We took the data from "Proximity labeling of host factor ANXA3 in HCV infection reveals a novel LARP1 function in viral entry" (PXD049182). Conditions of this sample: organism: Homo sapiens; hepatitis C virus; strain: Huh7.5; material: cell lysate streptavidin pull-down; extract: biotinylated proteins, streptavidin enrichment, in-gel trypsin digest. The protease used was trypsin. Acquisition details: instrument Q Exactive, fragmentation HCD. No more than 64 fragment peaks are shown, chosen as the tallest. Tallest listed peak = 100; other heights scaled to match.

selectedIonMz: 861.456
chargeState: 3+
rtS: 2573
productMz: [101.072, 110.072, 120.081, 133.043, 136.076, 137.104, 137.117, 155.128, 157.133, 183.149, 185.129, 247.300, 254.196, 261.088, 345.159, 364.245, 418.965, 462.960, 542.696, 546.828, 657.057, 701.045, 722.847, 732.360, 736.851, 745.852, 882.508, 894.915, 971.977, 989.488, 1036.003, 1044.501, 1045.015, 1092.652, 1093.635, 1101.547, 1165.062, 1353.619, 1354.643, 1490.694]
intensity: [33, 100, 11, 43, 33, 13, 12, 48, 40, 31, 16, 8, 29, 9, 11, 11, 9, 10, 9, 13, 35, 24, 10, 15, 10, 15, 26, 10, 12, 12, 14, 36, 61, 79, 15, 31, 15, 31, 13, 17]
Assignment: ALC[Carbamidomethyl]AEADR[Label:13C(6)15N(4)]LQQSHPLSATQIQVK[Label:13C(6)15N(2)]
Estimated confidence: 90%
Next best: none
Elemental formula: C96[13C]12H182N28[15N]6O36S | Explained intensity: 63% | Backbone bonds with an ion: 8 of 22 | Source protein: Spectrin alpha chain, non-erythrocytic 1 (SPTAN1, Q13813) | Neutral mass: 2581.346 Da | Stretches of unproven order: A1-L2, A4-S12, P14-L15, S16-Q19, I20-Q21
Peak identities: 110.072 -> immonium H | 1092.652 -> y10 | 155.128 -> y1 | 133.043 -> immonium C(cam) | 157.133 -> a2 | 1044.501 -> b19^2+ | 101.072 -> immonium Q | 1353.619 -> b12 | 254.196 -> y2 | 882.508 -> y8 | 1490.694 -> b13 | 185.129 -> b2 | 745.852 -> b13^2+ | 1165.062 -> b21^2+ | 1036.003 -> b19-NH3^2+ | 546.828 -> y10^2+ | 137.117 -> y1-H2O | 971.977 -> b18-NH3^2+ | 345.159 -> b3 | 364.245 -> y3-H2O | 736.851 -> b13-H2O^2+